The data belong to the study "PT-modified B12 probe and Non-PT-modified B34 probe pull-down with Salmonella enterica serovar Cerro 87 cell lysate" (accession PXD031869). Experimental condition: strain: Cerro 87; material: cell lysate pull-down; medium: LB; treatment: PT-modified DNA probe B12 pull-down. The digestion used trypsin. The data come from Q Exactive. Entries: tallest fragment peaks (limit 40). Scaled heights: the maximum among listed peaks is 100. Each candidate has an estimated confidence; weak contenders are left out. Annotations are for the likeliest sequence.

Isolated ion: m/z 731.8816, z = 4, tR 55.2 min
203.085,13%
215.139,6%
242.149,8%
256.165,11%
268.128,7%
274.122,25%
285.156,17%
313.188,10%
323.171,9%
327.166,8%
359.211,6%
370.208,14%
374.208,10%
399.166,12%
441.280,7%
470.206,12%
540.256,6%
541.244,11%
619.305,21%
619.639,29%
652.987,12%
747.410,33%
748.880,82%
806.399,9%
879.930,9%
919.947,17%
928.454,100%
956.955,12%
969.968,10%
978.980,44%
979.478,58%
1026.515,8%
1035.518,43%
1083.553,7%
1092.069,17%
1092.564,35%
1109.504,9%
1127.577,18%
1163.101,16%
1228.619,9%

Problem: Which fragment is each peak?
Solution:
203.085 int. MA
215.139 int. LT
242.149 int. LQ
256.165 int. AAL
274.122 int. MAA
285.156 int. QGV
313.188 b3
370.208 b4
374.208 y6^2
619.305 y15^3
619.639 y15^3 iso1
652.987 y16^3
747.410 y6
748.880 y12^2
806.399 y13^2
879.930 y14^2
919.947 y15-NH3^2
928.454 y15^2
969.968 y16-H2O^2
978.980 y16^2
979.478 y16^2 iso1
1026.515 y17-H2O^2
1035.518 y17^2
1083.553 y18-NH3^2
1092.069 y18^2
1092.564 y18^2 iso1
1127.577 y19^2
1163.101 y20^2
1228.619 y21^2

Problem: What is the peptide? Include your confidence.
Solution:
1. ALQGVMAALLTPFDHQQQLDSESLRR - 0.99

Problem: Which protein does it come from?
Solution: N-acetylneuraminate lyase (nanA, Q8ZLQ6, Salmonella typhimurium), residues 4 to 29 (other genes whose proteins hold it: 2).

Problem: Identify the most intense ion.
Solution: Peak m/z 928.454 -> y15^2: the last 15 residues (PFDHQQQLDSESLRR), charge 2+.